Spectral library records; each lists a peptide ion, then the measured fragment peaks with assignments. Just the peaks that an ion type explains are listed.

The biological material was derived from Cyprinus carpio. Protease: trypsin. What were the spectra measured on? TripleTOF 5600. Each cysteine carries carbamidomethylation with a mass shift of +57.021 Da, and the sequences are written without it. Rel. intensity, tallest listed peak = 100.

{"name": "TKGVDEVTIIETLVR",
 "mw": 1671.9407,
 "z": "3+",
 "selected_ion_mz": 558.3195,
 "moz": [229.119,243.133,257.164,386.238,387.269,484.241,488.318,599.346,617.366,630.308,729.377,730.451,812.408,830.430,843.536,925.497,943.503,1039.560],
 "relInt": [6,12,9,15,25,9,53,16,73,31,21,100,41,22,27,7,37,6],
 "ion": ["int. EV","int. IE","y2-NH3","b4","y3","b5-NH3","y4","y5-H2O","y5","b6","b7","y6","b8-H2O","b8","y7","b9-H2O","b9","b10-NH3"]}
Est. probability: 0.98

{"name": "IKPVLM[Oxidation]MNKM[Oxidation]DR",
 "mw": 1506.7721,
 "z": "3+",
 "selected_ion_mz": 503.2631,
 "moz": [175.119,242.187,310.212,360.193,422.874,457.246,479.195,535.743,565.284,585.275,601.805,625.301,633.805,679.309,810.364,893.394,940.366,957.386,1070.480,1202.600],
 "relInt": [7,10,6,3,8,10,5,12,8,6,80,2,100,10,17,25,3,12,10,2],
 "ion": ["y1","b2","int. PVL","int. VLM[Oxidation]","y10+++","int. PVLM[Oxidation]","y7++","y8++","y4","y9++","y10-CH4SO++","y10-NH3++","y10++","y5","y6","y7-CH4SO","y7-NH3","y7","y8","y10-CH4SO"]}
Est. probability: 0.95